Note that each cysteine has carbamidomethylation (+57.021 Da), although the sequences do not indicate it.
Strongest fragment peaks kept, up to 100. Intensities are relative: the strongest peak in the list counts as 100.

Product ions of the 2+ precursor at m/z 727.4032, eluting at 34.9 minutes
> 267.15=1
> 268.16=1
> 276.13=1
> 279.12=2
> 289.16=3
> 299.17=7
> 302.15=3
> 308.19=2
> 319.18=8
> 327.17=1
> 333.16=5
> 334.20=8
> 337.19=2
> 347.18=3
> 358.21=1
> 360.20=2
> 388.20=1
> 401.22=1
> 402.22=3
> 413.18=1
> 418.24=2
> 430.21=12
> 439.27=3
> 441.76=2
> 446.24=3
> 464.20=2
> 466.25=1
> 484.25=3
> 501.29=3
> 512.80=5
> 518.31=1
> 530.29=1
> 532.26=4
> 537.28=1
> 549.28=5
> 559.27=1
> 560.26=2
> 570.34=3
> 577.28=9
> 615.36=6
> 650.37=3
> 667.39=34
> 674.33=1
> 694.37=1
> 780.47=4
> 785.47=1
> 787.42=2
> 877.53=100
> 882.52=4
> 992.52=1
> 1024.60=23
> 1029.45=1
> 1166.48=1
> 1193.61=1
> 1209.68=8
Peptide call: MLGQFPLPPLAGGR [0.99]
PTMs: none; Calculated monoisotopic mass: 1452.7911 Da; Intensity explained: 80%; Backbone bonds with an ion: 9 of 13; Protein match: Uncharacterized protein (MXAN_5288, Q1D1N3); Location: 155-168; Measured neutral mass: 1452.792 Da; Order not fixed by the main ion series: M1-L2, P9-L10, G12-R14
Peak annotations:
y3: 289.16
y4: 360.20
y6: 570.34
y7: 667.39
y7^2: 334.20
y8: 780.47
y9: 877.53
y9^2: 439.27
y10: 1024.60
y10^2: 512.80
y12: 1209.68
b3: 302.15
b4: 430.21
b5: 577.28
b6: 674.33
b7: 787.42
y7-17: 650.37
b4-17: 413.18
b5-18: 559.27
b5-17: 560.26
a4: 402.22
a5: 549.28
QF internal: 276.13
LGQ internal: 299.17
GQF internal: 333.16
FPL internal: 358.21
LGQF internal: 446.24

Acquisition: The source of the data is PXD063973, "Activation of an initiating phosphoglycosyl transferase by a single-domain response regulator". The origin of the sample is Myxococcus xanthus DK 1622. Experimental condition: strain: DK1622 background; material: cells. Proteins were cut into peptides with trypsin. Peptides were fragmented with HCD and the spectra were recorded on Orbitrap Exploris 480.